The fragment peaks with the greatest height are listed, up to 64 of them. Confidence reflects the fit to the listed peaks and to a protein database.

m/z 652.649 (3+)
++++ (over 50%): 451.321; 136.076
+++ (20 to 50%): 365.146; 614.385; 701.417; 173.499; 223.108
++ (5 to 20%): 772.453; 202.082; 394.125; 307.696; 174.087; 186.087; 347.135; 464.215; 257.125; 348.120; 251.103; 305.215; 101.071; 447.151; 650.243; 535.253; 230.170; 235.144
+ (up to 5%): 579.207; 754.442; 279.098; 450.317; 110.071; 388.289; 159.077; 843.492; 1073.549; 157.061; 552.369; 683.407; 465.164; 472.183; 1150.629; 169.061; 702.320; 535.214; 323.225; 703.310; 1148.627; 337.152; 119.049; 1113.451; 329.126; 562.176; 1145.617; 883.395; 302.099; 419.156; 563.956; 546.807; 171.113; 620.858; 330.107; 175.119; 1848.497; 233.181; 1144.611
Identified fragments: y1+ +K(+304.21) 451.321, y2+ +Y 614.385, y2++ 307.696, y3+ +S 701.417, y4+ +A 772.453, y5+ +A 843.492, y7+ +DD 1073.549, b2+ +NS 202.082, b3+ +Y 365.146, b4+ +V 464.215, b5+ +A 535.253, b8+ +GQY 883.395, b10+ +DD 1113.451, y3-H2O+ 683.407, y4-H2O+ 754.442, b3-H2O+ 347.135, b3-NH3+ 348.120, b7-H2O+ 702.320, b7-NH3+ 703.310, a2+ 174.087, a3+ 337.152, internal AS 159.077, internal VA 171.113, internal GQ 186.087, internal SY-CO 223.108, internal SY 251.103, internal AGQ 257.125, internal YD 279.098, internal DDA 302.099, internal YDD 394.125, internal YDDA 465.164, Q immonium 101.071, Y immonium 136.076, whole tag 305.215
Interpretation: NSYVAGQYDDAASYK(+304.21)
ID confidence: almost certain, 99%
Other contenders: none close
Modifications: a TMTpro tag on K15
Calculated mass: 1954.9233 Da
Explained intensity: 79%
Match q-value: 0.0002
From protein: Glucose-6-phosphate 1-dehydrogenase X (G6pdx, Q00612)
Residues: 105-119
Measured neutral mass: 1954.925 Da
Residues the ladder does not order: N1-S2, G6-Y8

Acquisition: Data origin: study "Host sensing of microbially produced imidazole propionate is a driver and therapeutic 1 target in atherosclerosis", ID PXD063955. Organism of origin: Mus musculus. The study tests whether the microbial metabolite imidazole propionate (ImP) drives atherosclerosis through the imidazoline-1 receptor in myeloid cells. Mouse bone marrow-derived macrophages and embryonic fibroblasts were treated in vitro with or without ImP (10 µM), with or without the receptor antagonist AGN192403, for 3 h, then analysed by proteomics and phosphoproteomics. The digest was prepared with trypsin. Run on Orbitrap Fusion, fragmented with HCD.